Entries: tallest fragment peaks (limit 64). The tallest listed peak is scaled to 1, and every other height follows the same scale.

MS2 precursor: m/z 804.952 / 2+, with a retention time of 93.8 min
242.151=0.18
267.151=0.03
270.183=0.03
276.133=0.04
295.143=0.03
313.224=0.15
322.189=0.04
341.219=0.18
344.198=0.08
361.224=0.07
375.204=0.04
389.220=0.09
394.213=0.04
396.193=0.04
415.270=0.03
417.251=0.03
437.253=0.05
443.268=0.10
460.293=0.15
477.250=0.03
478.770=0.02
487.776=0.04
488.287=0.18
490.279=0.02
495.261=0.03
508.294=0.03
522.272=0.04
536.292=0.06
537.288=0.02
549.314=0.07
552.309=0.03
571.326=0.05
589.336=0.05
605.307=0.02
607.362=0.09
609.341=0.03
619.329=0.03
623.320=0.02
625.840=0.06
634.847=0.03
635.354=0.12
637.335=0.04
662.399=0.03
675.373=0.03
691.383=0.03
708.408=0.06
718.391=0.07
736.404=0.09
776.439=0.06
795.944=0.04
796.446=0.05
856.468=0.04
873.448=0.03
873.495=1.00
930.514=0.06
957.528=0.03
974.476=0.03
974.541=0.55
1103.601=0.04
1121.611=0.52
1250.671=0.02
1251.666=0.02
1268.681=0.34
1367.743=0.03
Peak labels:
y_2 +FR 322.189
y_4 +NI 549.314
y_5 +I 662.399
y_6 +N 776.439
y_7 +P 873.495
y_7^2 437.253
y_8 +T 974.541
y_8^2 487.776
y_9 +F 1121.611
y_10 +F 1268.681
y_10^2 634.847
y_11 +V 1367.743
b_3 +AGL 242.151
b_4 +V 341.219
b_5 +F 488.287
b_6 +F 635.354
b_7 +T 736.404
y_7-NH3 856.468
y_8-NH3 957.528
y_8-H2O^2 478.770
y_9-H2O 1103.601
y_9-H2O^2 552.309
y_10-H2O 1250.671
y_10-NH3 1251.666
y_10-H2O^2 625.840
y_11-H2O^2 675.373
b_7-H2O 718.391
a_4 313.224
a_5 460.293
a_6 607.362
a_7 708.408
prec-H2O^2 795.944
prec-NH3^2 796.446
internal-FF-CO 267.151
internal-GLV 270.183
internal-FF 295.143
internal-NIF 375.204
internal-VFF 394.213
internal-FFT 396.193
internal-GLVF 417.251
internal-VFFT 495.261
Top candidate: AGLVFFTPNINIFR
Confidence: 0.99
Chemical formula: C78H117N19O18 | Calculated mass: 1607.8824 Da | Share of listed intensity explained: 82% | Cleavages seen: 9 of 13 | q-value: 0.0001

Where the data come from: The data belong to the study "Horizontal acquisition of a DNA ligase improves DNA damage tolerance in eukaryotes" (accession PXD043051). The analysed material came from Adineta vaga. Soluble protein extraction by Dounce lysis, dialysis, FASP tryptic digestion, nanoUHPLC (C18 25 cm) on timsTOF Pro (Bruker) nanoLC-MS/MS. Recorded for this sample: material: whole animal soluble protein extract. Peptides were generated by digestion with trypsin. Instrument | timsTOF Pro.